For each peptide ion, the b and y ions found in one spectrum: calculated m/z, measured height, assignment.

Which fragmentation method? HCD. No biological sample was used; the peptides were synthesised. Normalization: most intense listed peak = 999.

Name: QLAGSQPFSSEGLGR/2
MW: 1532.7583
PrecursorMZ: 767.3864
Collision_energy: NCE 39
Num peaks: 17
175.119 190 y1
232.140 100 y2
242.150 160 b2
313.187 100 b3
345.224 40 y3
353.180 90 y7^2+
402.246 380 y4
475.241 10 y9^2+
531.289 70 y5
618.321 130 y6
705.353 230 y7
852.421 140 y8
949.474 999 y9
1077.532 60 y10
1164.564 70 y11
1221.586 210 y12
1292.623 250 y13

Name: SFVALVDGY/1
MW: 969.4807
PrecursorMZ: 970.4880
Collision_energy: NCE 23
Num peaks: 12
235.108 20 b2
334.176 110 b3
354.130 50 y3
405.213 440 b4
453.198 60 y4
518.297 999 b5
566.282 190 y5
617.366 819 b6
637.319 170 y6
732.393 280 b7
736.388 60 y7
789.414 190 b8

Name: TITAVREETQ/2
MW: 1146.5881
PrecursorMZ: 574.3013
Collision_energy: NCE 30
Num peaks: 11
147.076 110 y1
215.139 260 b2
248.124 60 y2
316.187 50 b3
387.224 10 b4
662.310 90 y5
761.379 130 y6
832.416 170 y7
900.479 70 b8
933.464 999 y8
1001.526 60 b9

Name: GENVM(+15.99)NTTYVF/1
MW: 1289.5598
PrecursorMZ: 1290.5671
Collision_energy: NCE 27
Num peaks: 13
166.086 46 y1
187.071 35 b2
265.155 35 y2
301.114 383 b3
400.183 593 b4
428.218 46 y3
547.218 964 b5
661.261 558 b6
762.309 906 b7
863.356 546 b8
891.392 139 y7
1026.420 999 b9
1125.488 697 b10

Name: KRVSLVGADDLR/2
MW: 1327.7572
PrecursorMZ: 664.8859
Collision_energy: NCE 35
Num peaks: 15
175.119 390 y1
285.203 60 b2
288.203 999 y2
403.230 100 y3
521.288 40 b10^2+
600.838 30 y11^2+
646.315 50 y6
683.456 30 b6
745.384 40 y7
858.468 20 y8
926.542 100 b9
945.500 60 y9
1041.569 509 b10
1044.568 100 y10
1154.653 40 b11

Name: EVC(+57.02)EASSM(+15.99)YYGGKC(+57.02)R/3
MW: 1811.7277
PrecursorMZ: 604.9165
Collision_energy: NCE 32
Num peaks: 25
175.119 120 y1
229.118 170 b2
260.637 10 y4^2+
289.147 60 y5^2+
335.150 140 y2
370.679 100 y6^2+
389.149 70 b3
452.211 120 y7^2+
463.245 50 y3
518.192 10 b4
520.266 170 y4
525.728 180 y8^2+
569.244 370 y9^2+
577.287 989 y5
612.760 829 y10^2+
648.279 999 y11^2+
676.261 10 b6
712.800 430 y12^2+
740.351 749 y6
792.816 500 y13^2+
903.414 509 y7
1050.450 80 y8
1137.482 80 y9
1224.514 90 y10
1295.551 50 y11

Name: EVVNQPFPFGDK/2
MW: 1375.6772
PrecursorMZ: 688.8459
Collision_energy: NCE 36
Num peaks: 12
147.113 40 y1
229.118 310 b2
262.140 30 y2
319.161 200 y3
328.187 40 b3
442.230 30 b4
466.230 100 y4
563.282 999 y5
710.351 130 y6
807.404 500 y7
1049.505 80 y9
1148.573 40 y10

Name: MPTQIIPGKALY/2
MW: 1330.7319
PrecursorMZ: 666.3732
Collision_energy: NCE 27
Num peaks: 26
182.081 111 y1
229.101 69 b2
295.165 111 y2
330.148 111 b3
366.202 14 y3
458.207 208 b4
483.776 14 b9^2+
494.297 28 y4
501.803 14 y9^2+
519.294 305 b10^2+
551.319 42 y5
571.291 375 b5
575.836 194 b11^2+
600.853 222 y11^2+
648.372 999 y6
684.375 597 b6
761.456 389 y7
781.428 14 b7
838.449 28 b8
874.540 125 y8
966.544 42 b9
1002.598 55 y9
1037.581 97 b10
1103.646 97 y10
1150.665 28 b11
1200.699 28 y11

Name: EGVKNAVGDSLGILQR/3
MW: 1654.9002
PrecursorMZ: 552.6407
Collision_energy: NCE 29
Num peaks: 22
175.119 50 y1
187.071 10 b2
265.176 10 y4^2+
303.178 70 y2
350.229 30 y6^2+
416.262 250 y3
435.719 20 b9^2+
479.235 50 b10^2+
529.346 120 y4
564.288 30 b12^2+
586.367 999 y5
599.315 80 b6
685.891 10 y13^2+
698.383 60 b7
699.451 110 y6
755.405 20 b8
786.483 60 y7
870.432 50 b9
901.510 20 y8
957.464 110 b10
958.532 140 y9
1127.569 30 b12